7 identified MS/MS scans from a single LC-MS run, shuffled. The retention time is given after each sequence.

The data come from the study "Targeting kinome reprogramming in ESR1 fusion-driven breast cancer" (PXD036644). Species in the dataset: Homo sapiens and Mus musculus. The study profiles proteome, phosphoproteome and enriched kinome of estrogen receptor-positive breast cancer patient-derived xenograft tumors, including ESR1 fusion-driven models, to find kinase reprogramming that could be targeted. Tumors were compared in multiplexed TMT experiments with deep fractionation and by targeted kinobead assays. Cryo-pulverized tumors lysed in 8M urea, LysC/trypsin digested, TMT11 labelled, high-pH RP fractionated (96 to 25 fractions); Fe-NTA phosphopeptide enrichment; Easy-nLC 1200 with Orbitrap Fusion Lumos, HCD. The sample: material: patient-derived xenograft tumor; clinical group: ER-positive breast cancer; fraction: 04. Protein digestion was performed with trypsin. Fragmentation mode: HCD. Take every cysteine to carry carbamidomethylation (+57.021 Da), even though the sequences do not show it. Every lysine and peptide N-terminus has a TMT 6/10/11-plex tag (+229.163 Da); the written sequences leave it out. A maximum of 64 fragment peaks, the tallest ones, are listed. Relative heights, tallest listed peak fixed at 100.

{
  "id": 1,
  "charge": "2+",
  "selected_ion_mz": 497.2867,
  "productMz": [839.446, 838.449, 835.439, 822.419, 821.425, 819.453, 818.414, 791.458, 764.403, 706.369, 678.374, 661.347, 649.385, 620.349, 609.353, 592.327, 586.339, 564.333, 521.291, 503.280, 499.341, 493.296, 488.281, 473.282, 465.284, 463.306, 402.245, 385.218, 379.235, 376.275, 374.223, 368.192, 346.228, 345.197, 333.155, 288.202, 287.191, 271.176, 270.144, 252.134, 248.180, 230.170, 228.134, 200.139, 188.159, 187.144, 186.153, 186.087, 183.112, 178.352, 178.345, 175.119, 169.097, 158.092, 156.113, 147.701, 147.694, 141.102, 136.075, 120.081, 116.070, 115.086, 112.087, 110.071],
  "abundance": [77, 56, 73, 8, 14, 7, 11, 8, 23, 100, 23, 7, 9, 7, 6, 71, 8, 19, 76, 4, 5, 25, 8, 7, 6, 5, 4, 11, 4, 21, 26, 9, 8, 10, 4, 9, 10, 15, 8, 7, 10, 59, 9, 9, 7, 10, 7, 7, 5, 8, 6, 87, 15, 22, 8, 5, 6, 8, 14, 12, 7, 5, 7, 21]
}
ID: GSFANLR
Certainty: near certain, 99%
Lower-ranked matches: none close
Labelled peaks: 112.087 is Imm-R-NH3; 120.081 is Imm-F; 158.092 is y1-NH3; 175.119 is y1; 186.087 is internal AN; 200.139 is internal NL-CO; 228.134 is internal NL; 230.170 is intact tag; 271.176 is y2-NH3; 287.191 is b1; 288.202 is y2; 333.155 is internal FAN; 346.228 is a2; 374.223 is b2; 385.218 is y3-NH3; 402.245 is y3; 473.282 is y4; 488.281 is precursor-H2O++; 493.296 is a3; 503.280 is b3-H2O; 521.291 is b3; 564.333 is a4; 592.327 is b4; 620.349 is y5; 678.374 is a5; 706.369 is b5; 791.458 is a6; 819.453 is b6
Recorded at 40.5 min

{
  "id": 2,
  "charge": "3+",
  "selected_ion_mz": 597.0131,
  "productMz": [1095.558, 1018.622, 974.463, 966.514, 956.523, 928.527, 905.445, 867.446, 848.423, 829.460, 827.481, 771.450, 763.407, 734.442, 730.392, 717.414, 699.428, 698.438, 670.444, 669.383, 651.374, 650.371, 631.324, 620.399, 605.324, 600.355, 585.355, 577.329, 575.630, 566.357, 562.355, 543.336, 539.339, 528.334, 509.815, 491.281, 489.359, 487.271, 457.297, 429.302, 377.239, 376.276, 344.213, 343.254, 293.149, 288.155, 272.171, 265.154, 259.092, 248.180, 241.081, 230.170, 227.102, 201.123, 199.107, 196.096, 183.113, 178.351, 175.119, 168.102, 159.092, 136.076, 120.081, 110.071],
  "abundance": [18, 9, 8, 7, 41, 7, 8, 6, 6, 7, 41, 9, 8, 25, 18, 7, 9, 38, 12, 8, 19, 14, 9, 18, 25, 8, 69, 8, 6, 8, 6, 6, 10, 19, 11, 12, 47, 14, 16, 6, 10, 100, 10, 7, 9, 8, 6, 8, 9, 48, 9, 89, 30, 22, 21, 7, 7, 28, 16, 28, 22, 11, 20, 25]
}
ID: NIAGIEEVNMIK
Certainty: near certain, 99%
Lower-ranked matches: none close
Labelled peaks: 230.170 is intact tag; 344.213 is b1; 376.276 is y1; 429.302 is a2; 457.297 is b2; 489.359 is y2; 528.334 is b3; 585.355 is b4; 620.399 is y3; 670.444 is a5; 698.438 is b5; 717.414 is y4-NH3; 734.442 is y4; 827.481 is b6; 928.527 is a7; 956.523 is b7
Recorded at 75.5 min

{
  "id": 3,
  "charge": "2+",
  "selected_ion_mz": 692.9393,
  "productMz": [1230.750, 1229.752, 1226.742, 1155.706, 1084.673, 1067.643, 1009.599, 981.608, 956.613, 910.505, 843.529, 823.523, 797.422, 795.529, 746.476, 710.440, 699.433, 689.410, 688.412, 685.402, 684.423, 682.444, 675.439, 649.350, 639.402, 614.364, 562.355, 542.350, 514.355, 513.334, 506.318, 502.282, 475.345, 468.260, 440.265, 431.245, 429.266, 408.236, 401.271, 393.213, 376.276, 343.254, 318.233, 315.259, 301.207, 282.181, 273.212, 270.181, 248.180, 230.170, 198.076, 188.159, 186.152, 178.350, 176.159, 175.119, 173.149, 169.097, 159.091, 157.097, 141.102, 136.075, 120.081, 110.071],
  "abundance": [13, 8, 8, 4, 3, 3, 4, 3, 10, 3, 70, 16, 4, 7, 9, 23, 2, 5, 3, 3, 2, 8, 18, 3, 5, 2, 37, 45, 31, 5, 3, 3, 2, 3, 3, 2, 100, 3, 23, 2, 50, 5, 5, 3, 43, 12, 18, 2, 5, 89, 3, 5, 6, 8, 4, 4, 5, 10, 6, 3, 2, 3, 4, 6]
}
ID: AQLPALWK
Certainty: near certain, 99%
Lower-ranked matches: none close
Labelled peaks: 141.102 is internal PA-CO; 159.091 is Imm-W; 169.097 is internal PA; 230.170 is intact tag; 273.212 is a1; 282.181 is internal LPA; 301.207 is b1; 376.276 is y1; 401.271 is a2; 429.266 is b2; 468.260 is internal PALW; 514.355 is a3; 542.350 is b3; 562.355 is y2; 639.402 is b4; 675.439 is y3; 682.444 is a5; 684.423 is precursor-NH3++; 710.440 is b5; 746.476 is y4; 795.529 is a6; 823.523 is b6; 843.529 is y5; 956.613 is y6; 981.608 is a7; 1009.599 is b7; 1067.643 is y7-NH3; 1084.673 is y7
Recorded at 76.5 min

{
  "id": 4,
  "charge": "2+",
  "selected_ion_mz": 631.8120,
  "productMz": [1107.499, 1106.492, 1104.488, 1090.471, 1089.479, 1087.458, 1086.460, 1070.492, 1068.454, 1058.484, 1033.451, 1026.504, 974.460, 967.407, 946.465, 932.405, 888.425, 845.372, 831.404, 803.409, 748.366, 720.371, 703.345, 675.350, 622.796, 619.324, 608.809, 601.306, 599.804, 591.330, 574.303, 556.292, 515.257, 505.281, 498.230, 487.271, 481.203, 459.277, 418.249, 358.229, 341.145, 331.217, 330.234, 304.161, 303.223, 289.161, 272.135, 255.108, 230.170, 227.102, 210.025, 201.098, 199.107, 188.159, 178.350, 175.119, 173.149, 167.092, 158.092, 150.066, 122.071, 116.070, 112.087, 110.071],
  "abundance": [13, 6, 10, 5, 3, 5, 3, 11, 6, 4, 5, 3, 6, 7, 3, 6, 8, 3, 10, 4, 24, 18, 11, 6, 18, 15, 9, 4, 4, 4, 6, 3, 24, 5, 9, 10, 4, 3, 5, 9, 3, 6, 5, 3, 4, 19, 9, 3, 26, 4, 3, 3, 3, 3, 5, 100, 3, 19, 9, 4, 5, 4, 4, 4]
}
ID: TSSNEPENR
Certainty: near certain, 99%
Lower-ranked matches: none close
Labelled peaks: 112.087 is Imm-R-NH3; 158.092 is y1-NH3; 175.119 is y1; 199.107 is internal EP-CO; 227.102 is internal EP; 230.170 is intact tag; 272.135 is y2-NH3; 289.161 is y2; 303.223 is a1; 331.217 is b1; 341.145 is internal NEP; 418.249 is b2; 487.271 is b3-H2O; 498.230 is y4-NH3; 505.281 is b3; 515.257 is y4; 591.330 is a4; 619.324 is b4; 720.371 is a5; 748.366 is b5; 845.372 is y7; 932.405 is y8; 946.465 is a7; 974.460 is b7; 1070.492 is b8-H2O
Recorded at 20.1 min

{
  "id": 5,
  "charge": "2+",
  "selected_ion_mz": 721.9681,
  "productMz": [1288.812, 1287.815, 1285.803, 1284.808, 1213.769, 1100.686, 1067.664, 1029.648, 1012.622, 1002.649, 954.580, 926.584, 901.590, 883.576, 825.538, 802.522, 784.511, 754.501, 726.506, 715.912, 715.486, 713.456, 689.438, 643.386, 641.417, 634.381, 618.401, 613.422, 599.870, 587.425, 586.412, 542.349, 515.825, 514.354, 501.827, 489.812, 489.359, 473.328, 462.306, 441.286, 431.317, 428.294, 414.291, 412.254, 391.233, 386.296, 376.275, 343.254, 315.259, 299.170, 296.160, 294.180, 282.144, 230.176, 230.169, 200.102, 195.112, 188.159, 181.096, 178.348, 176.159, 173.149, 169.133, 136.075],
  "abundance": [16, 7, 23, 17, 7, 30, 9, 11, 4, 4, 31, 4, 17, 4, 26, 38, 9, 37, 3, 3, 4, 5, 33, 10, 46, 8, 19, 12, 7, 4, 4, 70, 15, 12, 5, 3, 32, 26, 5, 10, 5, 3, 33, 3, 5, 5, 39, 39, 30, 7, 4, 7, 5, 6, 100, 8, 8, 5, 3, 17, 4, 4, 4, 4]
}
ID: IAQVLAELK
Certainty: near certain, 99%
Lower-ranked matches: none close
Labelled peaks: 200.102 is internal AQ; 230.169 is intact tag; 299.170 is internal AQV; 315.259 is a1; 343.254 is b1; 376.275 is y1; 386.296 is a2; 412.254 is internal AQVL; 414.291 is b2; 489.359 is y2; 514.354 is a3; 542.349 is b3; 613.422 is a4; 618.401 is y3; 641.417 is b4; 689.438 is y4; 713.456 is precursor-NH3++; 726.506 is a5; 754.501 is b5; 784.511 is y5-H2O; 802.522 is y5; 825.538 is b6; 883.576 is y6-H2O; 901.590 is y6; 926.584 is a7; 954.580 is b7; 1012.622 is y7-NH3; 1029.648 is y7; 1067.664 is b8; 1100.686 is y8
Recorded at 97.0 min

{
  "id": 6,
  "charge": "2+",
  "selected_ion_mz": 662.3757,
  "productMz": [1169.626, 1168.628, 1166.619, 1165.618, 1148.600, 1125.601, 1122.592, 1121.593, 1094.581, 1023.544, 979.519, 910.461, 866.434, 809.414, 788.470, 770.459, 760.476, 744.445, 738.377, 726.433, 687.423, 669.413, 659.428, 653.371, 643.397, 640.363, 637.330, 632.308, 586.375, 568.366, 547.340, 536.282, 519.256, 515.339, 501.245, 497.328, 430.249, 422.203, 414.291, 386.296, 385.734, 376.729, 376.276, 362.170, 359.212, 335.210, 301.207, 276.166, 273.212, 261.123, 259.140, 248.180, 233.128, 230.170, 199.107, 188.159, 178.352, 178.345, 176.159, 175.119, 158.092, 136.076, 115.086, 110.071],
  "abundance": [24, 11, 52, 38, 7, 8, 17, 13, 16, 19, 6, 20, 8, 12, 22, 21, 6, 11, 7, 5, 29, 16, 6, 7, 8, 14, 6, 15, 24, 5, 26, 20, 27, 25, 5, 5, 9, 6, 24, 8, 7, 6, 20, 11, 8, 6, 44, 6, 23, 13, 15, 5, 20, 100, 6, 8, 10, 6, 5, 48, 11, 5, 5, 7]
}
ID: ALTATTPYTR
Certainty: near certain, 99%
Lower-ranked matches: none close
Labelled peaks: 136.076 is Imm-Y; 158.092 is y1-NH3; 175.119 is y1; 199.107 is internal TP; 230.170 is intact tag; 233.128 is internal PY-CO; 259.140 is y2-NH3; 261.123 is internal PY; 273.212 is a1; 276.166 is y2; 301.207 is b1; 362.170 is internal TPY; 386.296 is a2; 414.291 is b2; 422.203 is y3-NH3; 497.328 is b3-H2O; 515.339 is b3; 519.256 is y4-NH3; 536.282 is y4; 568.366 is b4-H2O; 586.375 is b4; 637.330 is y5; 653.371 is precursor-H2O++; 659.428 is a5; 669.413 is b5-H2O; 687.423 is b5; 738.377 is y6; 760.476 is a6; 770.459 is b6-H2O; 788.470 is b6; 809.414 is y7; 910.461 is y8; 1023.544 is y9
Recorded at 42.1 min

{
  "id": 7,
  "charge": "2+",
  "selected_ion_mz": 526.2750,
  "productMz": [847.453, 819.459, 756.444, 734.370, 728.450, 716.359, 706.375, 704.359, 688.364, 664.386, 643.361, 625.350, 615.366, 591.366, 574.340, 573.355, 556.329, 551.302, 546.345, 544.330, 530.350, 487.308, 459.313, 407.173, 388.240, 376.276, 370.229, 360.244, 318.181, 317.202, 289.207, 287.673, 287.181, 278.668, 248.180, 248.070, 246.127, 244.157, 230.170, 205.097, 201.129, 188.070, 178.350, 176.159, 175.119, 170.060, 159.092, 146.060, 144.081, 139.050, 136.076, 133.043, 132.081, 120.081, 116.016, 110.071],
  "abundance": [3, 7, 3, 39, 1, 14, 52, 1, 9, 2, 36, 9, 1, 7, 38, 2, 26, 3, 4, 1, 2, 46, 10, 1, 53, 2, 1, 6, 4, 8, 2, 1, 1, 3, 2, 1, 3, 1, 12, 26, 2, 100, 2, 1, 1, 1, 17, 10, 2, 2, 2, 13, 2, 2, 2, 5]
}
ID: SAVSCLW
Certainty: near certain, 99%
Lower-ranked matches: none close
Labelled peaks: 133.043 is Imm-C(cam); 159.092 is Imm-W; 205.097 is y1; 230.170 is intact tag; 248.070 is internal SC; 289.207 is a1; 317.202 is b1; 318.181 is y2; 360.244 is a2; 370.229 is b2-H2O; 388.240 is b2; 459.313 is a3; 487.308 is b3; 546.345 is a4; 556.329 is b4-H2O; 574.340 is b4; 706.375 is a5; 716.359 is b5-H2O; 734.370 is b5; 819.459 is a6; 847.453 is b6
Recorded at 72.8 min